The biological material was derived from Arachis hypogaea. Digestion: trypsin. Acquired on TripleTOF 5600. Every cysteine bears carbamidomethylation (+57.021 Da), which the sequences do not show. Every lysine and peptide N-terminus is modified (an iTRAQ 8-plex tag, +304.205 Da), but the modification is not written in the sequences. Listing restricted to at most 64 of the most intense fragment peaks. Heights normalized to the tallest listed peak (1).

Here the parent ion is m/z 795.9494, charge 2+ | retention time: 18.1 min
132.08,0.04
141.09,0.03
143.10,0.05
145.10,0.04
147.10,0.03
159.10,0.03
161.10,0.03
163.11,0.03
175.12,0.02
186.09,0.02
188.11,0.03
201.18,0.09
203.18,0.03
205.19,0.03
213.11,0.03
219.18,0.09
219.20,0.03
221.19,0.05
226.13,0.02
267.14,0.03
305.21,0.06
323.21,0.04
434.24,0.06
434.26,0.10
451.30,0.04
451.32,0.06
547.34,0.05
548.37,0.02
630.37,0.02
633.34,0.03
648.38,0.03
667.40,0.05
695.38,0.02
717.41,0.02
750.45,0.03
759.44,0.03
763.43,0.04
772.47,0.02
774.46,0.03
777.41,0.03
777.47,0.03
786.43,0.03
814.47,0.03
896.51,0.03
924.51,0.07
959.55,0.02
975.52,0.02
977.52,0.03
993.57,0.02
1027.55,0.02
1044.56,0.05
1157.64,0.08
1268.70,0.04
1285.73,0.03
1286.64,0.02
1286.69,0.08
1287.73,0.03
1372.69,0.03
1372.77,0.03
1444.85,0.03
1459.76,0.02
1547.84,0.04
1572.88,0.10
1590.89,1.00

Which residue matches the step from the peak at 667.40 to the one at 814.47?
A difference of 147.07 is observed; it matches phenylalanine (F), residue mass 147.07.

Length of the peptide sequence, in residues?
A total of 8 residues.

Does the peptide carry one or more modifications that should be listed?
Negative.

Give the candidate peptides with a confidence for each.
ELTEFSEK 99%

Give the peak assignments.
b1	434.26
y1	451.32
b2	547.34
b3-H2O	630.37
y3	667.40
y4	814.47
y6	1044.56
y7	1157.64
precursor	1590.89